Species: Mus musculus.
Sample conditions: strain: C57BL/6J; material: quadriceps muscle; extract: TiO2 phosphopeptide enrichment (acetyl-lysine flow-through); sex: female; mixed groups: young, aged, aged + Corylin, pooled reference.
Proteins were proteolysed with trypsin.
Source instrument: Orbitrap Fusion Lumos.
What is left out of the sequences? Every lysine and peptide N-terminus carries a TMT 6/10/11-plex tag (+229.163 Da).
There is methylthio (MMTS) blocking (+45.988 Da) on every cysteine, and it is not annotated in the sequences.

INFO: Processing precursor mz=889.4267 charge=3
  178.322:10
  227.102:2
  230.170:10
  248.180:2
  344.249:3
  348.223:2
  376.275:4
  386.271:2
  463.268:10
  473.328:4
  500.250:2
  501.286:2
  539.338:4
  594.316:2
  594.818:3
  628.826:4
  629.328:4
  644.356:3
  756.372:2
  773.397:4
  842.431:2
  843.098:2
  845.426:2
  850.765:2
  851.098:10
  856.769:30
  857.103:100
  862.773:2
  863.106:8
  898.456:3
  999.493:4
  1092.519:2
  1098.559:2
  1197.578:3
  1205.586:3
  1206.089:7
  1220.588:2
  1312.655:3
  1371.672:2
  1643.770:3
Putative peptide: REEEPEVVDS(+79.97)FDTERYK
Posterior probability: 0.99
Also possible: n/a
Modifications: phosphorylation on S10; Calculated monoisotopic mass: 2665.2678 Da; Mass error: -3.6 ppm; Explained intensity: 38%; Cleavages seen: 11 of 16; Protein: Large ribosomal subunit protein mL55 (Mrpl55, Q9CZ83); Species: Mus musculus; Observed mass: 2665.258 Da; Order not shown by the fragments: P5-E6, V8-D9, F11-D12, T13-E14
Fragment matches: whole tag at 230.170 | y3^2 at 348.223 | y1 at 376.275 | b1 at 386.271 | y5^2 at 463.268 | b6^2 at 500.250 | y2 at 539.338 | y7^2 at 594.316 | y7^2 M+1 at 594.818 | y8-H3PO4^2 at 628.826 | y8-H3PO4^2 M+1 at 629.328 | b3 at 644.356 | b4-NH3 at 756.372 | b4 at 773.397 | parent-H3PO4^3 at 856.769 | y13-H3PO4^2 at 898.456 | b6 at 999.493 | b7 at 1098.559 | b9 at 1312.655 | y9-H3PO4 at 1371.672 | b12-H3PO4 at 1643.770